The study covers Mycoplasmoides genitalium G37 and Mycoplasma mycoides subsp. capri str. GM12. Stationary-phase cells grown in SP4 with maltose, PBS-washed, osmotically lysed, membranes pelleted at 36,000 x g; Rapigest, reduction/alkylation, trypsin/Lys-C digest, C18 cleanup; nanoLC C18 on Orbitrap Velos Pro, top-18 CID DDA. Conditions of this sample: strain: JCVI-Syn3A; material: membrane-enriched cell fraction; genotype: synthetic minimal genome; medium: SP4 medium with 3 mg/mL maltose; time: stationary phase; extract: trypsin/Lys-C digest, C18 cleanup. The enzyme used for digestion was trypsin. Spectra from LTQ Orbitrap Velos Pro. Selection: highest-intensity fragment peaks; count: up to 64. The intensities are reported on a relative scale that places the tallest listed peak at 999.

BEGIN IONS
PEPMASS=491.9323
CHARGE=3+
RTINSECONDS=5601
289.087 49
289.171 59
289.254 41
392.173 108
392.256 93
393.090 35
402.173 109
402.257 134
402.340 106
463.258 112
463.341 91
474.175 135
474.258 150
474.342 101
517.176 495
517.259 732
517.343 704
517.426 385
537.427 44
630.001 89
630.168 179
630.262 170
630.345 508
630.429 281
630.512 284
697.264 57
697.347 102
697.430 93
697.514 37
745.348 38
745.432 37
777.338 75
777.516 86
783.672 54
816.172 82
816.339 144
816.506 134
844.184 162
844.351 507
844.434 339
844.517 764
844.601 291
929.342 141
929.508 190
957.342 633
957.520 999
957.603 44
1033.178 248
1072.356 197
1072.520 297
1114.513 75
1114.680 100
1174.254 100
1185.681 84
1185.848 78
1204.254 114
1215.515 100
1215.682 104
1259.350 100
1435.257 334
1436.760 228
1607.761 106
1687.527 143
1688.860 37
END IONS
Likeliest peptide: VAHLEFFIDLNR
Certainty: possible, 50%
What each peak is: 289.171 (y2), 402.257 (y3), 517.259 (y4), 630.345 (y5), 697.347 (b6), 844.434 (b7), 957.520 (b8), 1072.520 (b9), 929.508 (a8)